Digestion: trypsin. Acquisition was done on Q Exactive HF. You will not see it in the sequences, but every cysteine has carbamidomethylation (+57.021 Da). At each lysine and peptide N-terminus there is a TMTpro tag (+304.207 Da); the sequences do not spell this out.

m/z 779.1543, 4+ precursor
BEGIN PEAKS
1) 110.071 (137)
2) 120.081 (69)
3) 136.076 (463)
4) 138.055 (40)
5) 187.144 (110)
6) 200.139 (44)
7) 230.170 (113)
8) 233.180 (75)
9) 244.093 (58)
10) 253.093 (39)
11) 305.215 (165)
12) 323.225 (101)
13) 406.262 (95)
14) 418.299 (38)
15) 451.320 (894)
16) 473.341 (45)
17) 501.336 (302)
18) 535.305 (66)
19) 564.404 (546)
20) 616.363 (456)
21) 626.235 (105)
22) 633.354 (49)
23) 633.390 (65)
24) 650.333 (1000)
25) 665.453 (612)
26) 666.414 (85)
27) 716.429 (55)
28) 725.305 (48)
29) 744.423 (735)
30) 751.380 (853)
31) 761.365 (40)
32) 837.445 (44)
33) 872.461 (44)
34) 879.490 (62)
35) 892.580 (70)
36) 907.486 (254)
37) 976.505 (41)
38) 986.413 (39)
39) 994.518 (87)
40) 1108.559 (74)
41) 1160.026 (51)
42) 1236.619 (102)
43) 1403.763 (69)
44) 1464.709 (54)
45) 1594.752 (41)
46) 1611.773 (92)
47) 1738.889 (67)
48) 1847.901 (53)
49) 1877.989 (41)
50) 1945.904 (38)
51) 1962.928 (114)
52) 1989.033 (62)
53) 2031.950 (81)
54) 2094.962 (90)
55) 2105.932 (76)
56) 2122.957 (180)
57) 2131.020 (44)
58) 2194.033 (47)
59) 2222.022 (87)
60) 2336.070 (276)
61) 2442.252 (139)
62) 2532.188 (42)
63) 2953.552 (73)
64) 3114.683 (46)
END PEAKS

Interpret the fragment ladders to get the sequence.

Neutral precursor mass: 3112.588 Da, from m/z 779.1543 at charge 4+.

Beginning at water plus a proton (19.018), read the y ions from the C-terminus:
y1 451.320: +432.302 = K(+304.21)
y2 564.404: +113.084 = L/I
y3 665.453: +101.049 = T
y5 892.580: +227.127 = possibly A + R, or L/I + N, or Q + V
y(n) 1403.763: +511.183 = unidentified residues
y(n) 1877.989: +474.226 = unidentified residues
The whole peptide (MH+) lies 1235.61 above the last y ion, matching unidentified residues

b ladder, starting at 1.007 for a proton, read from the N-terminus:
b2 501.336: +500.329 = possibly P + V, after taking off the terminal +304.21
b3 616.363: +115.027 = D
b4 744.423: +128.060 = Q
b5 907.486: +163.063 = Y
b6 994.518: +87.032 = S
b7 1108.559: +114.041 = N
b8 1236.619: +128.060 = Q
b10 1464.709: +228.090 = possibly M + P, or N + N
b11 1611.773: +147.064 = F
b13 1847.901: +236.128 = possibly H + V
b14 1962.928: +115.027 = D
b15 2122.957: +160.029 = C(+57.02)
b16 2222.022: +99.065 = V
b17 2336.070: +114.048 = N

b 1611.773 plus y 1403.763 differs from the neutral mass plus two protons by 99.07 = V
b 1847.901 plus y 1403.763 differs from the neutral mass plus two protons by 137.06 = H
b 2336.070 plus y 665.453 differs from the neutral mass plus two protons by 113.08 = L/I

Combined: {500.329}DQYSNQ{228.090}FVHDCVNLTLK. These steps give only the mass of each gap. L = Leu or Ile.

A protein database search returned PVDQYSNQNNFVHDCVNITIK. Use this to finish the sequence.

Gap 500.329 -> [TMTpro]-PV (500.328)
Gap 228.090 -> NN (228.086)
Its calculated mass is 3112.590 Da, and the precursor gives 3112.588.

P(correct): 99%
Labelled peaks:
| m/z | ion |
|---|---|
| 451.320 | y1 |
| 564.404 | y2 |
| 665.453 | y3 |
| 892.580 | y5 |
| 1403.763 | y9 |
| 1877.989 | y13 |
| 501.336 | b2 |
| 616.363 | b3 |
| 744.423 | b4 |
| 907.486 | b5 |
| 994.518 | b6 |
| 1108.559 | b7 |
| 1236.619 | b8 |
| 1464.709 | b10 |
| 1611.773 | b11 |
| 1847.901 | b13 |
| 1962.928 | b14 |
| 2122.957 | b15 |
| 2222.022 | b16 |
| 2336.070 | b17 |
| 1989.033 | y14-NH3 |
| 976.505 | b6-H2O |
| 1594.752 | b11-NH3 |
| 1945.904 | b14-NH3 |
| 2105.932 | b15-NH3 |
| 1160.026 | b17-NH3++ |
| 2532.188 | b19-H2O |
| 473.341 | a2 |
| 716.429 | a4 |
| 879.490 | a5 |
| 2094.962 | a15 |
| 2194.033 | a16 |
| 244.093 | int DQ |
| 253.093 | int HD |
| 110.071 | H immonium |
| 120.081 | F immonium |
| 136.076 | Y immonium |
| 305.215 | intact tag |